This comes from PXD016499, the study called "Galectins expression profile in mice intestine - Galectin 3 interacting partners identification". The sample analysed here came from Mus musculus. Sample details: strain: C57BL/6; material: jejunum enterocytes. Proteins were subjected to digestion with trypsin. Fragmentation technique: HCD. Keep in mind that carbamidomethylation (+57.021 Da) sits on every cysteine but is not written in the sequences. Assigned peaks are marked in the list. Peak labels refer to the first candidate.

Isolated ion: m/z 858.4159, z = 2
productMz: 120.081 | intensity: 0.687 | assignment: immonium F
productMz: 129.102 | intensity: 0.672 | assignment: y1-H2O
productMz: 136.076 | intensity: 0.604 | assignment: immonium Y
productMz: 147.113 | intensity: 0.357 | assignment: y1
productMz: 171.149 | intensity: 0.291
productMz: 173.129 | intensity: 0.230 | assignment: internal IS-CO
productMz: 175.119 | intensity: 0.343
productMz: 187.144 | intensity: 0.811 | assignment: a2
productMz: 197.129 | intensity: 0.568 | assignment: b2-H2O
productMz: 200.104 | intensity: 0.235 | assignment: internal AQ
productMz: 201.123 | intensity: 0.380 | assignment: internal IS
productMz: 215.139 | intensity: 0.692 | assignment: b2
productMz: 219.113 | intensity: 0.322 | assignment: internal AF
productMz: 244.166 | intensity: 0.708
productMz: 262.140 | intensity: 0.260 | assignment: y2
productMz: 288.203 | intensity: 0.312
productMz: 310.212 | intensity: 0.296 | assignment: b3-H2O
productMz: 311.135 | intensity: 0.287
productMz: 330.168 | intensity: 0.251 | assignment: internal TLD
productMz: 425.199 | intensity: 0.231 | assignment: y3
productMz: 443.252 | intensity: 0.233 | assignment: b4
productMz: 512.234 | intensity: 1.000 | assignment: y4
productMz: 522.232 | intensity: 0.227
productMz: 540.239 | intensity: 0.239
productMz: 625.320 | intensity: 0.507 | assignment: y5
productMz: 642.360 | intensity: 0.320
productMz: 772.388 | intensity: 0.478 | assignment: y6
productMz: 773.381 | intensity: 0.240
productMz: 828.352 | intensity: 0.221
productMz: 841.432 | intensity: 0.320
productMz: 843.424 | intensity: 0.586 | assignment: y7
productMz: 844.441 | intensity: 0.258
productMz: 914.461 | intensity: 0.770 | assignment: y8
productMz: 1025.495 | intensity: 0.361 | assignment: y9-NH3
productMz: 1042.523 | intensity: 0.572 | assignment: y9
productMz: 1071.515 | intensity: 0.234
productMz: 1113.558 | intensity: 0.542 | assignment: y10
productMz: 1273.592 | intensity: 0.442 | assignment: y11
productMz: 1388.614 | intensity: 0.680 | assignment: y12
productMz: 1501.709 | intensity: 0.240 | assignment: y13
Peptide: ITLDCAQAAFISYDK, probability 99%
Monoisotopic mass: 1714.8236 Da; Backbone bonds with an ion: 13 of 14; Protein match: Cleavage and polyadenylation specificity factor subunit 1 (Cpsf1, Q9EPU4); Species: Mus musculus; Measured neutral mass: 1714.817 Da; Order not fixed by the main ion series: I1-T2